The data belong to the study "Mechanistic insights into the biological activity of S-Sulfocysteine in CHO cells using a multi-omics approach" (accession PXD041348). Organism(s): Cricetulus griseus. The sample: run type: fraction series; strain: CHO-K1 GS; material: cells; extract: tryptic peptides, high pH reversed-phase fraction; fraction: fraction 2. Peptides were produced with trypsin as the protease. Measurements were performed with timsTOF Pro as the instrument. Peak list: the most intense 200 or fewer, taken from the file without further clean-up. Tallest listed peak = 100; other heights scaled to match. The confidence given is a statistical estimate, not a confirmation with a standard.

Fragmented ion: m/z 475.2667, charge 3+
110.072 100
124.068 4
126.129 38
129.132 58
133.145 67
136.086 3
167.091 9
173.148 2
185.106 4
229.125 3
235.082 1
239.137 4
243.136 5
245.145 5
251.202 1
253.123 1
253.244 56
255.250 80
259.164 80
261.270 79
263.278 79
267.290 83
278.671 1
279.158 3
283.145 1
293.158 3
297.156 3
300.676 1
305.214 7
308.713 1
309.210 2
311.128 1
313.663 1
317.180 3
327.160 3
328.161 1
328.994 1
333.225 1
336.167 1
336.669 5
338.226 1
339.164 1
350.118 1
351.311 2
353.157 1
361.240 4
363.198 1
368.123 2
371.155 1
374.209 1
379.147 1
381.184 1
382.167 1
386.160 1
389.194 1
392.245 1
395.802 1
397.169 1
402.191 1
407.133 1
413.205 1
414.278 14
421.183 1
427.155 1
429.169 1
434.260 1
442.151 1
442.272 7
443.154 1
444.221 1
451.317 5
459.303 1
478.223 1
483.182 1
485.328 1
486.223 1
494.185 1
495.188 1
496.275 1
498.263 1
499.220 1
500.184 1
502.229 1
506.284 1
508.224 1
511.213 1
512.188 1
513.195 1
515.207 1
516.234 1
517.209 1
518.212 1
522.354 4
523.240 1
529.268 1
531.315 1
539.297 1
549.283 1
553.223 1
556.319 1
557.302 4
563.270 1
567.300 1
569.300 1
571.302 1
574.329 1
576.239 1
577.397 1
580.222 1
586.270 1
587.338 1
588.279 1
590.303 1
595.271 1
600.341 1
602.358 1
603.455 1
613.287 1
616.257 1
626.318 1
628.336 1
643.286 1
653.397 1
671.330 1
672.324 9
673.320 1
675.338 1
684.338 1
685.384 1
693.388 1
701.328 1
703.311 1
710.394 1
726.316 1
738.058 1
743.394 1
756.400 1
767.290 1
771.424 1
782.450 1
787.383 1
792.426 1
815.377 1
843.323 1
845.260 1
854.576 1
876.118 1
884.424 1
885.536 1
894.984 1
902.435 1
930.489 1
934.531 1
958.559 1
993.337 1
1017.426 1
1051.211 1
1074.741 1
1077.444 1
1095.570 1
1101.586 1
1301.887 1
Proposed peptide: (tmtpro)-HDDVMAK(tmtpro)
Match confidence: probable, 90%
Mass error: -0.3 ppm | Bond coverage: 6 of 6 | Neutral mass: 1422.778 Da | Stretches of unproven order: none
Annotated peaks:
| m/z | ion |
|---|---|
| 110.072 | imm. H |
| 133.145 | reporter ion |
| 129.132 | reporter ion |
| 126.129 | reporter ion |
| 414.278 | a1 |
| 672.324 | b3 |
| 305.214 | whole tag |
| 442.272 | b1 |
| 336.669 | b3++ |
| 451.317 | y1 |
| 522.354 | y2 |
| 557.302 | b2 |
| 279.158 | b2++ |
| 653.397 | y3 |
| 539.297 | b2-H2O |
| 902.435 | b5 |
| 884.424 | b5-H2O |